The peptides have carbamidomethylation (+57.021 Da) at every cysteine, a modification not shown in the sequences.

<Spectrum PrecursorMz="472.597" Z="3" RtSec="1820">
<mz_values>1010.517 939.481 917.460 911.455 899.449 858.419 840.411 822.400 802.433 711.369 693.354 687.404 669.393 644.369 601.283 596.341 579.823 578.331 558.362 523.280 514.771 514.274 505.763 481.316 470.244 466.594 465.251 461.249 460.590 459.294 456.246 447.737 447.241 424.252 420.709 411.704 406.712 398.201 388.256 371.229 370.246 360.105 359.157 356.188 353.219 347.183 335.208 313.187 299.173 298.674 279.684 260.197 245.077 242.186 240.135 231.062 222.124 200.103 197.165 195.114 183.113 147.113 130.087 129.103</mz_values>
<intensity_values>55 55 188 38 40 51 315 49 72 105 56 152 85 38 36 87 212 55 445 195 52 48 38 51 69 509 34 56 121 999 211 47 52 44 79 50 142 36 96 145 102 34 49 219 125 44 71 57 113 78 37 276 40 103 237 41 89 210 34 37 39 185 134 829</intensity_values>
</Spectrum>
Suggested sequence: Q(deam)KLKDDEVAQLK
Chance of being right: 99%
Competing matches: none
Modified residues: deamidation on Q1
Calculated monoisotopic mass: 1414.7668 Da
Share of listed intensity explained: 84%
Backbone bonds with an ion: 10 of 11
Protein: L-lactate dehydrogenase B chain (LDHB, P07195)
Residues: 307-318
Residues the ladder does not order: Q1-K2
Explained peaks: 147.113 (y1); 260.197 (y2); 388.256 (y3); 459.294 (y4); 558.362 (y5); 279.684 (y5(2+)); 687.404 (y6); 802.433 (y7); 917.460 (y8); 523.280 (y9(2+)); 579.823 (y10(2+)); 371.229 (b3); 858.419 (b7); 514.771 (b9(2+)); 129.103 (y1-18); 130.087 (y1-17); 242.186 (y2-18); 370.246 (y3-18); 669.393 (y6-18); 899.449 (y8-18); 514.274 (y9-18(2+)); 240.135 (b2-18); 353.219 (b3-18); 481.316 (b4-18); 596.341 (b5-18); 298.674 (b5-18(2+)); 711.369 (b6-18); 356.188 (b6-18(2+)); 840.411 (b7-18); 420.709 (b7-18(2+)); 939.481 (b8-18); 470.244 (b8-18(2+)); 1010.517 (b9-18); 505.763 (b9-18(2+)); 466.594 (precursor-18(3+)); 200.103 (int. AQ); 231.062 (int. DD); 245.077 (int. DE); 299.173 (int. VAQ); 313.187 (int. AQL); 359.157 (int. KDD); 360.105 (int. DDE)

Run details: Derived from Homo sapiens. The spectra were recorded with HCD fragmentation.